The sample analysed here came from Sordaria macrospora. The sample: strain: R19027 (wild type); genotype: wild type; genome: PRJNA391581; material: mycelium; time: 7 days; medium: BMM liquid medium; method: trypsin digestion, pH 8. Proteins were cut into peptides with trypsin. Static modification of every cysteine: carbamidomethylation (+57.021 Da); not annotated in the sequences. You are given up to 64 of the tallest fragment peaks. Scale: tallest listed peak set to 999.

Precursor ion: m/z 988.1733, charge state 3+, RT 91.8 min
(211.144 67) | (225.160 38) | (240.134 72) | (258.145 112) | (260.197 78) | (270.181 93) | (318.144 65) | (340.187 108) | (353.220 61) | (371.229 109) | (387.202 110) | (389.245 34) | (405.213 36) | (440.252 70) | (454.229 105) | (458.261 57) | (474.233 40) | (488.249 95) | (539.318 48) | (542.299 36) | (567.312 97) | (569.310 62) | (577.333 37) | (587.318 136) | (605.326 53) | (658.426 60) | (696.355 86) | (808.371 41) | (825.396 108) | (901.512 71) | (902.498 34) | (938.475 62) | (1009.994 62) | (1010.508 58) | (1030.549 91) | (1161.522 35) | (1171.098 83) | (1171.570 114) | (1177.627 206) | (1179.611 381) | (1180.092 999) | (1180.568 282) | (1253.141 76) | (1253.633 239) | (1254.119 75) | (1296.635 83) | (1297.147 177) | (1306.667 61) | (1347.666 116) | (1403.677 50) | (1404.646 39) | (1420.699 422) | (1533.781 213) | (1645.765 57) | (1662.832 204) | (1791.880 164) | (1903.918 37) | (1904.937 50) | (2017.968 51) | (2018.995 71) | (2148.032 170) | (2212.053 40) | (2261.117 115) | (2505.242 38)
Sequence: LGVTSFPLENLEEINEFENERLELK (confidence 99%)
PTMs: none; Monoisotopic mass: 2961.4971 Da; Precursor mass error: +0.3 ppm; Explained intensity: 59%; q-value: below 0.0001; Species: Sordaria macrospora; Precursor neutral mass: 2961.498 Da; Residues the ladder does not order: L1-V3, N19-E20, R21-L22, L24-K25
Labelled peaks:
211.144,PL internal
240.134,GVT-H2O internal
258.145,GVT internal
260.197,y2
270.181,b3
340.187,PLE internal
353.220,b4-H2O
371.229,b4
389.245,y3
440.252,b5-H2O
454.229,PLEN internal
458.261,b5
567.312,PLENL internal
577.333,a6
587.318,b6-H2O
605.326,b6
658.426,y5
696.355,PLENLE internal
901.512,y7
1009.994,y16(2+)
1030.549,y8
1171.098,y19-NH3(2+)
1177.627,y9
1179.611,y19(2+)
1253.141,y20(2+)
1296.635,y21(2+)
1297.147,y21(2+) M+1
1306.667,y10
1403.677,y11-NH3
1420.699,y11
1533.781,y12
1662.832,y13
1791.880,y14
1904.937,y15
2018.995,y16
2148.032,y17
2261.117,y18
2505.242,y20